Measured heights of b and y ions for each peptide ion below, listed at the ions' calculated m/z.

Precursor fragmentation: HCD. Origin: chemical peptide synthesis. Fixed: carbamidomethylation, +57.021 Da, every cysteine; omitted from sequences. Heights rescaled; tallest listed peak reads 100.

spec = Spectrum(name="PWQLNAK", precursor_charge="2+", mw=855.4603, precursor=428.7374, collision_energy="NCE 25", mz=[147.113, 218.150, 284.139, 332.193, 380.211, 412.198, 445.277, 525.282, 573.336, 639.325, 710.362, 759.415], ab=[11.0, 7.0, 46.0, 10.0, 6.0, 17.0, 21.0, 5.0, 81.0, 5.0, 6.0, 100.0], ann=["y1", "y2", "b2", "y3", "y6^2+", "b3", "y4", "b4", "y5", "b5", "b6", "y6"])

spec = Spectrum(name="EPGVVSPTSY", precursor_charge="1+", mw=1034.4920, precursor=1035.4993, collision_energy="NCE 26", mz=[269.113, 284.124, 370.161, 383.193, 467.214, 482.261, 554.246, 569.293, 653.314, 666.346, 752.383, 767.393, 809.404, 854.425, 906.457], ab=[3.0, 1.0, 3.0, 6.0, 100.0, 24.0, 84.0, 33.0, 13.0, 1.0, 2.0, 6.0, 8.0, 11.0, 5.0], ann=["y2", "b3", "y3", "b4", "y4", "b5", "y5", "b6", "y6", "b7", "y7", "b8", "y8", "b9", "y9"])

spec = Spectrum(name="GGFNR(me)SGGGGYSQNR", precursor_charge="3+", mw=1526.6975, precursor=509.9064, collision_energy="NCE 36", mz=[115.050, 175.119, 252.630, 262.119, 289.162, 334.162, 417.220, 504.252, 576.779, 633.310, 633.800, 667.316, 690.332, 707.335, 724.337, 747.353, 781.359, 804.375, 838.380, 861.396, 895.402, 982.434], ab=[17.0, 17.0, 3.0, 3.0, 10.0, 4.0, 22.0, 100.0, 17.0, 3.0, 90.0, 20.0, 14.0, 55.0, 15.0, 16.0, 10.0, 10.0, 7.0, 26.0, 4.0, 17.0], ann=["b2", "y1", "y4^2+", "b3", "y2", "y5^2+", "y3", "y4", "y11^2+", "b6", "y12^2+", "y5", "b7", "y13^2+", "y6", "b8", "y7", "b9", "y8", "b10", "y9", "y10"])

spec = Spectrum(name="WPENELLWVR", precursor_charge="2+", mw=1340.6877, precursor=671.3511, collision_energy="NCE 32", mz=[175.119, 274.187, 284.139, 413.182, 460.267, 573.351, 578.311, 656.267, 686.435, 815.477, 882.436, 929.520, 1058.563, 1155.616], ab=[31.0, 23.0, 11.0, 12.0, 40.0, 45.0, 76.0, 2.0, 38.0, 20.0, 4.0, 76.0, 52.0, 100.0], ann=["y1", "y2", "b2", "b3", "y3", "y4", "y9^2+", "b5", "y5", "y6", "b7", "y7", "y8", "y9"])

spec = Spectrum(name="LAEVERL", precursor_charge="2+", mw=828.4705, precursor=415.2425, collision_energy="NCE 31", mz=[132.102, 185.128, 288.203, 314.171, 417.246, 516.314, 645.357, 716.394], ab=[5.0, 28.0, 15.0, 3.0, 16.0, 41.0, 100.0, 92.0], ann=["y1", "b2", "y2", "b3", "y3", "y4", "y5", "y6"])

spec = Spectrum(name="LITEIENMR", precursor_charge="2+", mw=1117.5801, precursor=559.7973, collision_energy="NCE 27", mz=[175.119, 227.175, 306.159, 328.223, 420.202, 446.713, 457.266, 503.255, 549.245, 662.329, 791.372, 892.419, 1005.503], ab=[3.0, 25.0, 1.0, 5.0, 5.0, 7.0, 3.0, 1.0, 16.0, 25.0, 17.0, 100.0, 5.0], ann=["y1", "b2", "y2", "b3", "y3", "y7^2+", "b4", "y8^2+", "y4", "y5", "y6", "y7", "y8"])

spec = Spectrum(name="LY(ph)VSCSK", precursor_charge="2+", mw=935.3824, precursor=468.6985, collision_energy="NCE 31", mz=[147.113, 234.145, 357.121, 394.175, 456.189, 481.208, 543.221, 580.276, 823.306], ab=[9.0, 23.0, 74.0, 27.0, 15.0, 68.0, 5.0, 100.0, 94.0], ann=["y1", "y2", "b2", "y3", "b3", "y4", "b4", "y5", "y6"])